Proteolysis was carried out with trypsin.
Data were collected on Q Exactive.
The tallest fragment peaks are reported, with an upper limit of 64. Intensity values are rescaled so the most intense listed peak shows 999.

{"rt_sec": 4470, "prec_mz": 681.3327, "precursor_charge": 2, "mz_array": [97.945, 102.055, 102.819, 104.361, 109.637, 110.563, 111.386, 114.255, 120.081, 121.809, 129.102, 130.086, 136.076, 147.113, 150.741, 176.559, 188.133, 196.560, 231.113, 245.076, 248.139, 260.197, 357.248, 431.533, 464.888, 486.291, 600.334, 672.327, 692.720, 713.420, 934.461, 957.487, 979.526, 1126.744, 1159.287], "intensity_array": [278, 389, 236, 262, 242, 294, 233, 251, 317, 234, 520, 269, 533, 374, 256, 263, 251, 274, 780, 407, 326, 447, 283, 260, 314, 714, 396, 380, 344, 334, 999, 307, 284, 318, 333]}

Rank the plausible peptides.
QFEDELNPELK
Estimated confidence: confident

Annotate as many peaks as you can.
immonium E at 102.055, immonium F at 120.081, y1-H2O at 129.102, y1-NH3 at 130.086, y1 at 147.113, a2 at 248.139, y2 at 260.197, y4 at 486.291, y5 at 600.334, prec-H2O^2 at 672.327, y6 at 713.420, y8 at 957.487

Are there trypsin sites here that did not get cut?
No missed cleavages.

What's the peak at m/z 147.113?
The ion y1 gives the peak at m/z 147.113; it corresponds to the last residue (K), charge 1+.